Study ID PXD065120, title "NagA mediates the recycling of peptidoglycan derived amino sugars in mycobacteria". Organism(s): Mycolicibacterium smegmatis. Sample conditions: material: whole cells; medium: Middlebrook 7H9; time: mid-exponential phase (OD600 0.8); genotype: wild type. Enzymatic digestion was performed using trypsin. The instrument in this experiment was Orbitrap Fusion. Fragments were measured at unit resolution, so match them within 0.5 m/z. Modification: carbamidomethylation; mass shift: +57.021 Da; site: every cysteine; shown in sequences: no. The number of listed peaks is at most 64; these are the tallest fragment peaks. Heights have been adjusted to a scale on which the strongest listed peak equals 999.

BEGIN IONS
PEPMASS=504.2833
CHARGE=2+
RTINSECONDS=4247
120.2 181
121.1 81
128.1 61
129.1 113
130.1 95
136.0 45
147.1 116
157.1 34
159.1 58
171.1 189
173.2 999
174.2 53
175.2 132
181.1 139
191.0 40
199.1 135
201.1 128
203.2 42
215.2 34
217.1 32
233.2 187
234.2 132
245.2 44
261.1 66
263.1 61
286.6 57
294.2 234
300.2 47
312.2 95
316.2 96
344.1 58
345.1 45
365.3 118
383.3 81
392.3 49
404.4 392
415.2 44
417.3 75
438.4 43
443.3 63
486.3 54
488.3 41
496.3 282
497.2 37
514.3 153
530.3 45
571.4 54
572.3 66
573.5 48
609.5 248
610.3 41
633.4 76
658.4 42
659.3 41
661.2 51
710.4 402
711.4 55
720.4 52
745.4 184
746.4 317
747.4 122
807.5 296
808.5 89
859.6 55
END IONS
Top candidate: SIPTLMAFK
Confidence in the match: 0.99
Modifications: none | Monoisotopic mass: 1006.5521 Da | Explained intensity: 49% | Backbone bonds with an ion: 7 of 8 | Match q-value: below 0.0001 | Source protein: Thioredoxin (trx, A0QX15) | Protein positions: 71-79 | Organism: Mycolicibacterium smegmatis | Observed mass: 1006.552 Da
What each peak is: 173.2 is a2; 710.4 is y6; 404.4 is y7++; 807.5 is y7; 496.3 is y4; 609.5 is y5; 294.2 is y2; 120.2 is Imm-F; 201.1 is b2; 365.3 is y3; 147.1 is y1; 129.1 is y1-H2O; 808.5 is y7 M+1; 711.4 is y6 M+1; 610.3 is y5 M+1; 497.2 is y4 M+1